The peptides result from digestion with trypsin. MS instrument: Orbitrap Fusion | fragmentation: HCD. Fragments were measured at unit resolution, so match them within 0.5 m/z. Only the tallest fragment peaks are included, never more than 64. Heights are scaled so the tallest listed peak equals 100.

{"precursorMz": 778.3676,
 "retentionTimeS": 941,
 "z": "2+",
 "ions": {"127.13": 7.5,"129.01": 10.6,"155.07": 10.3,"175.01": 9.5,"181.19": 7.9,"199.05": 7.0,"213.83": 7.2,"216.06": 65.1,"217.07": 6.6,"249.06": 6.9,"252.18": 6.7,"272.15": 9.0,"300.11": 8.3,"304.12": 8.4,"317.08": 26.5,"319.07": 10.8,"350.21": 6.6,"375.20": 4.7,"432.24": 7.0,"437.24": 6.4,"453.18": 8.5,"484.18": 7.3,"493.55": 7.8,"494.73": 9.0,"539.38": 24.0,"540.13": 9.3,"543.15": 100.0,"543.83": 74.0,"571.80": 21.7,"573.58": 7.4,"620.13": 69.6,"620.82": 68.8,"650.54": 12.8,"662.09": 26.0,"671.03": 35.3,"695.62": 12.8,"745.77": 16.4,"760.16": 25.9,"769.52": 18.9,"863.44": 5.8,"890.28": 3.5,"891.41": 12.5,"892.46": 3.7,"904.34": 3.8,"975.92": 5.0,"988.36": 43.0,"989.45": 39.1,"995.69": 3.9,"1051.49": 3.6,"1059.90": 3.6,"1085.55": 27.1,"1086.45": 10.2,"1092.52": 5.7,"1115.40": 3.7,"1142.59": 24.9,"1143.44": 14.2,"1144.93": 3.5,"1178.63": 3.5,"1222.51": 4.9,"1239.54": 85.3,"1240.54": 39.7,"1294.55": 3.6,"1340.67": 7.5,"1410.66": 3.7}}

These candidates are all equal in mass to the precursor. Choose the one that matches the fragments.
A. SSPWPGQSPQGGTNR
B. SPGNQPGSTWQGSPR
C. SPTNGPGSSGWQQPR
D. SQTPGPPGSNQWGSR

Candidate D: SQTPGPPGSNQWGSR.

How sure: almost certain
Fragment ions: 175.01 [y1], 199.05 [b2-NH3], 216.06 [b2], 300.11 [b3-NH3], 317.08 [b3], 319.07 [y3], 437.24 [y8-H2O²⁺], 453.18 [b5-H2O], 494.73 [y9²⁺], 540.13 [a6], 543.15 [y10²⁺], 571.80 [y11²⁺], 620.13 [y12²⁺], 671.03 [y13²⁺], 769.52 [prec-H2O²⁺], 891.41 [y8], 892.46 [y8 13C], 988.36 [y9], 1051.49 [b11], 1085.55 [y10], 1086.45 [y10 13C], 1142.59 [y11], 1143.44 [y11 13C], 1222.51 [y12-NH3], 1239.54 [y12], 1240.54 [y12 13C], 1294.55 [b13], 1340.67 [y13]